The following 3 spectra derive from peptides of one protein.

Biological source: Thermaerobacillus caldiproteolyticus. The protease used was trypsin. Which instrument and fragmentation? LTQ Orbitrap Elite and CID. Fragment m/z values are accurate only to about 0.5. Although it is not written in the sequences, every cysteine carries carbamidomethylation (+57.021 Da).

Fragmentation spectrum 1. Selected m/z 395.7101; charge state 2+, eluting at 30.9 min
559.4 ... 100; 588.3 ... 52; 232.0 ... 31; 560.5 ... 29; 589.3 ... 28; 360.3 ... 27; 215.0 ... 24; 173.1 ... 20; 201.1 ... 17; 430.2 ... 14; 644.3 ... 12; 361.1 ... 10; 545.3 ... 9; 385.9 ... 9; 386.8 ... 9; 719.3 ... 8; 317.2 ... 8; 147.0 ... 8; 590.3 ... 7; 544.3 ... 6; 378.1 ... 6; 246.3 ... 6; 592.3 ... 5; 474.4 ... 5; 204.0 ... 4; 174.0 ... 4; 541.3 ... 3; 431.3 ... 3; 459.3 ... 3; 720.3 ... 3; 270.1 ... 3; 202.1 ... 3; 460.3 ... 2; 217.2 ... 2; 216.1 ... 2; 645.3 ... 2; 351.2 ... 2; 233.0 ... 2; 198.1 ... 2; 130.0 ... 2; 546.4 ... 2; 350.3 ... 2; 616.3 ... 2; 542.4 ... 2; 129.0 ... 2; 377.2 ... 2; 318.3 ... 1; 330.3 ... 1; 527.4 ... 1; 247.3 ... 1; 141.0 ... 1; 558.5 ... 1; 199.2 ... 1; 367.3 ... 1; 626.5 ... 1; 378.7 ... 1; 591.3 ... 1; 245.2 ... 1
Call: ACELAVK
Match confidence: 99%
Assigned peaks:
* 147.0 = y1
* 204.0 = a2
* 215.0 = b2-NH3
* 232.0 = b2
* 317.2 = y3
* 360.3 = y6 2+
* 361.1 = b3
* 430.2 = y4
* 431.3 = y4 iso1
* 541.3 = y5-H2O
* 545.3 = b5
* 546.4 = b5 iso1
* 559.4 = y5
* 560.5 = y5 iso1
* 644.3 = b6
* 645.3 = b6 iso1
* 719.3 = y6
* 720.3 = y6 iso1

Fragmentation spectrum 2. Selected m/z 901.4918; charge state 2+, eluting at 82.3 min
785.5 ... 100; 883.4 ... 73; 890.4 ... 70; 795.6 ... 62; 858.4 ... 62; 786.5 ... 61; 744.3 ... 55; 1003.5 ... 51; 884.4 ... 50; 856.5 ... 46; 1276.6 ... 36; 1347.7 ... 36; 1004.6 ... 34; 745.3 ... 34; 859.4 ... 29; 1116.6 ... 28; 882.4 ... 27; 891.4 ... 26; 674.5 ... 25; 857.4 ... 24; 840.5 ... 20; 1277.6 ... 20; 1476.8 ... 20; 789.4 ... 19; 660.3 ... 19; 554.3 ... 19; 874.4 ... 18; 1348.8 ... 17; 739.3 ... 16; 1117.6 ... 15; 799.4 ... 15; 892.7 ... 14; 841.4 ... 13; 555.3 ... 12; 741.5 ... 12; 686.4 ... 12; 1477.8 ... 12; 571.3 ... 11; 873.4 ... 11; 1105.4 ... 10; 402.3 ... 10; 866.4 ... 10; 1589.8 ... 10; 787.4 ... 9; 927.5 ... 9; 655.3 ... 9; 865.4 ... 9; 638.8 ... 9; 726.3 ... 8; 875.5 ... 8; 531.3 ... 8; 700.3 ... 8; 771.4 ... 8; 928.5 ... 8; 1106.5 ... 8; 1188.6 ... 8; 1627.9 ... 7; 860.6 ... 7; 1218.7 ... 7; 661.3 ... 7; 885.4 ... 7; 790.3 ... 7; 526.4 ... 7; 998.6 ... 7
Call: VIIEACLLTEEEKVR
Match confidence: 99%
Assigned peaks:
* 402.3 = y3
* 526.4 = b5
* 531.3 = y4
* 638.8 = y10 2+
* 660.3 = y5
* 661.3 = y5 iso1
* 674.5 = y11 2+
* 686.4 = b6
* 771.4 = y6-H2O
* 789.4 = y6
* 790.3 = y6 iso1
* 795.6 = y13 2+
* 799.4 = b7
* 873.4 = y7-NH3
* 890.4 = y7
* 891.4 = y7 iso1
* 1003.5 = y8
* 1004.6 = y8 iso1
* 1116.6 = y9
* 1117.6 = y9 iso1
* 1276.6 = y10
* 1277.6 = y10 iso1
* 1347.7 = y11
* 1348.8 = y11 iso1
* 1476.8 = y12
* 1477.8 = y12 iso1
* 1589.8 = y13
* 1627.9 = b14

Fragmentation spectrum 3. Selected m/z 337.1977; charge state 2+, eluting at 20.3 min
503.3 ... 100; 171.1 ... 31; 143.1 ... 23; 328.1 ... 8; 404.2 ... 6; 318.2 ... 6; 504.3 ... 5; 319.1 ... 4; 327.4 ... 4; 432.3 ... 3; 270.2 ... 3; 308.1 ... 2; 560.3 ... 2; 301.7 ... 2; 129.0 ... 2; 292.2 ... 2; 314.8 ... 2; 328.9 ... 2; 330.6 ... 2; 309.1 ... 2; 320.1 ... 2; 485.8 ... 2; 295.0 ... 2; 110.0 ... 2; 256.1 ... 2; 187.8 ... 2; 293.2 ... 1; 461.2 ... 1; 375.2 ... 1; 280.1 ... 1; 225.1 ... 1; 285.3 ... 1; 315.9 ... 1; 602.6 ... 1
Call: AVVDAAK
Match confidence: 85%
Assigned peaks:
* 143.1 = a2
* 171.1 = b2
* 270.2 = b3
* 301.7 = y6 2+
* 328.1 = precursor-H2O 2+
* 404.2 = y4
* 503.3 = y5
* 504.3 = y5 iso1

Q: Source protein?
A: Deoxyribose-phosphate aldolase (deoC, A0A7W0BWK2).

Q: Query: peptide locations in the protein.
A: AVVDAAK (113-119), VIIEACLLTEEEKVR (126-140), ACELAVK (141-147).

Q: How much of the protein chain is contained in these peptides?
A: 13% coverage, from 29 of 223 residues.